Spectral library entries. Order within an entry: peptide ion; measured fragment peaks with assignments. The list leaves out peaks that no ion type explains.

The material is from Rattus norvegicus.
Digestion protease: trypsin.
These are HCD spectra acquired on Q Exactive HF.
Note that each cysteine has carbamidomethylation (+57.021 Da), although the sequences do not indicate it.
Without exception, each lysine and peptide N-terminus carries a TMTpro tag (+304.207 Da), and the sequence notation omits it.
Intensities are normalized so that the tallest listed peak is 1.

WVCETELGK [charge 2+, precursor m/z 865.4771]
305.214; 0.930 <intact tag>
451.320; 0.798 <y1>
463.299; 0.653 <a1>
491.294; 1.000 <b1>
508.342; 0.542 <y2>
590.362; 0.414 <b2>
621.426; 0.268 <y3>
750.392; 0.106 <b3>
851.516; 0.141 <y5>
879.435; 0.237 <b4>
1109.525; 0.259 <b6>
1140.590; 0.121 <y7>
Posterior probability: 99%